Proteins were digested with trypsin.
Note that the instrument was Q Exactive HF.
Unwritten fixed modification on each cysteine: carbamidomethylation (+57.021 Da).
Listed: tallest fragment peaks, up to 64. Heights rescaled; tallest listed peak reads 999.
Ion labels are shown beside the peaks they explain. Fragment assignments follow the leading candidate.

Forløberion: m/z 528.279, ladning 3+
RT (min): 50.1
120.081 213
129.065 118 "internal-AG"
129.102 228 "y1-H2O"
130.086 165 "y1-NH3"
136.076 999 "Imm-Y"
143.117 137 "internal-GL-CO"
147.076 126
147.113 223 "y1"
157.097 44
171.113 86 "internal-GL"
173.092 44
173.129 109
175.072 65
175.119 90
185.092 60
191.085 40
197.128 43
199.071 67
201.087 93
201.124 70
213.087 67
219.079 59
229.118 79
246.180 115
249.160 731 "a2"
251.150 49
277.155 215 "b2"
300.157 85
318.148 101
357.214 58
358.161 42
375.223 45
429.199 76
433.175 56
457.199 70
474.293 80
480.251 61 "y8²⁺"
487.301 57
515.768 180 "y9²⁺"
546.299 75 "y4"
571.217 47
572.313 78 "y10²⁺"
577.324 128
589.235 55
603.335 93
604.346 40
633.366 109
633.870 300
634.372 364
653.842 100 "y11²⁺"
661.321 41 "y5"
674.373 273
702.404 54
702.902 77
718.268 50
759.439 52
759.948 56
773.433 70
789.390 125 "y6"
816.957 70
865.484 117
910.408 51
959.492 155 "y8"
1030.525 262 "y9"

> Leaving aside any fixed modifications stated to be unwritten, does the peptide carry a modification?
Nope.

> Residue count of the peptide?
Residue count: 13.

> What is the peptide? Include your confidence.
YIYLAGLQDRNEK
Reliability: 99%

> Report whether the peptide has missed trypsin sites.
1 missed: after R10.

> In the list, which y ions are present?
y1, y4, y5, y6, y8, y9, y10 and y11.